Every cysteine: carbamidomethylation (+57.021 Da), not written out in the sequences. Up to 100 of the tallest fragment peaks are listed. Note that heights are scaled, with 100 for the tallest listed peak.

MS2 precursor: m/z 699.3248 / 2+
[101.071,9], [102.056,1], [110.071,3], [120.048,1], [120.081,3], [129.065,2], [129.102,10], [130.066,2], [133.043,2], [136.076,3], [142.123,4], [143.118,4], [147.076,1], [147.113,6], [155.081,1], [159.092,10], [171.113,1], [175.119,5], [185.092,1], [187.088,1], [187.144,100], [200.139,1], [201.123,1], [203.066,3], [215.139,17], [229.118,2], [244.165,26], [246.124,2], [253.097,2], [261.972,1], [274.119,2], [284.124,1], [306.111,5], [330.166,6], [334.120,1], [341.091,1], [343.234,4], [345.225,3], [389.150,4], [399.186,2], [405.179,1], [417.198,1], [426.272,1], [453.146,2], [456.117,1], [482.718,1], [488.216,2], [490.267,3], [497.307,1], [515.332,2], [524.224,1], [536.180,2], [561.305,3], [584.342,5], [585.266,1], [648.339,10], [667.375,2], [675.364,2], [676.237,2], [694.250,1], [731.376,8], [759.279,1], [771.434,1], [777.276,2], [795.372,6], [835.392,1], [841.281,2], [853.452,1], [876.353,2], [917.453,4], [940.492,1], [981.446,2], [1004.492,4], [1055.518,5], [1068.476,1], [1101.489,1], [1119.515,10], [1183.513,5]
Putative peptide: TIDSWM[Oxidation]SAM[Oxidation]VPK
P(correct): 0.99
Could also be: none in contention
Modified residues: oxidation on M6 and oxidation on M9 | Error: -1.2 ppm | Bond coverage: 10 of 11 | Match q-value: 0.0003 | Stretches of unproven order: T1-I2
Peak labels: y1-H2O at 129.102 | y1 at 147.113 | Imm-W at 159.092 | a2 at 187.144 | int. ID-CO at 201.123 | int. DS at 203.066 | b2 at 215.139 | int. ID at 229.118 | y2 at 244.165 | int. SW-CO at 246.124 | int. SW at 274.119 | int. M[Oxidation]SA at 306.111 | b3 at 330.166 | int. WM[Oxidation] at 334.120 | y3 at 343.234 | b4-H2O at 399.186 | int. SAM[Oxidation]V at 405.179 | b4 at 417.198 | y4-CH4SO at 426.272 | int. M[Oxidation]SAM[Oxidation] at 453.146 | y8-NH3++ at 482.718 | y4 at 490.267 | y5-CH4SO at 497.307 | int. DSWM[Oxidation] at 536.180 | y5 at 561.305 | y6-CH4SO at 584.342 | b5-H2O at 585.266 | y6 at 648.339 | y7-CH4SO at 731.376 | y7 at 795.372 | y8-CH4SO at 917.453 | y8 at 981.446 | y9-CH4SO at 1004.492 | y9 at 1068.476 | y10-CH4SO at 1119.515 | y10 at 1183.513

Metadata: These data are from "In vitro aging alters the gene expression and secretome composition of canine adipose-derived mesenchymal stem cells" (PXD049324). Species: Canis lupus familiaris. Experimental condition: strain: adipose-derived mesenchymal stem cells; material: secretome (conditioned culture medium); health: healthy donor; medium: serum-free DMEM low glucose, 48 h; extract: TCA/deoxycholate protein precipitation, trypsin digest. Digestion enzyme: trypsin. Measurements were performed with Q Exactive Plus as the instrument.